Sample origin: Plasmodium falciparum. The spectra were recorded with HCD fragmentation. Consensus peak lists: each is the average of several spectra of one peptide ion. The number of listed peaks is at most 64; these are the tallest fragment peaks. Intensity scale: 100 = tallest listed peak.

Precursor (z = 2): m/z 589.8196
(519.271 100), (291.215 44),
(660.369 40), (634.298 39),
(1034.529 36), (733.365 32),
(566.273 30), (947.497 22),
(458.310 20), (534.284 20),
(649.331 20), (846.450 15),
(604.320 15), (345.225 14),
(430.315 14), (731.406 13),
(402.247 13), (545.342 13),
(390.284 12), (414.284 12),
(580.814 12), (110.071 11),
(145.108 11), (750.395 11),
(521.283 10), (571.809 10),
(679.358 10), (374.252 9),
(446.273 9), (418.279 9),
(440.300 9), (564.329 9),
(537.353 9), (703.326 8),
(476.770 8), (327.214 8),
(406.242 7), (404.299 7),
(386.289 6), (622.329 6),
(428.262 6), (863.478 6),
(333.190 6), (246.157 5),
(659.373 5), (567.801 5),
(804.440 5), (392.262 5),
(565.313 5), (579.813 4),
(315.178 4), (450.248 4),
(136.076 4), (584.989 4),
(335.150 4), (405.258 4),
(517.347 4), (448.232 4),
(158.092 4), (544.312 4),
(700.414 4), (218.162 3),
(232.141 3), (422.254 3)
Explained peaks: y(2) = 335.15, y(3) = 448.23, y(4) = 519.27, y(5) = 634.30, y(6) = 733.37, y(7) = 846.45, y(8) = 947.50, b(1) = 232.14, b(2) = 333.19, b(3) = 446.27, b(4) = 545.34, b(5) = 660.37, b(6) = 731.41, y(1)-NH3 = 158.09, b(2)-H2O = 315.18, b(3)-H2O = 428.26, a(3) = 418.28, a(4) = 517.35, p-H2O(2+) = 580.81, cleaved tag = 145.11
Candidates:
#1 (itraq4)-STLVDALC(cam)R (confidence 0.99)
Mods: an iTRAQ 4-plex tag on the N-terminus and carbamidomethylation on C8
Elemental formula: C46[13C]3H87N14[15N]O16S
Calculated mass: 1177.6247 Da
Matched intensity: 43%
Residues whose order the peaks leave open: C8-R9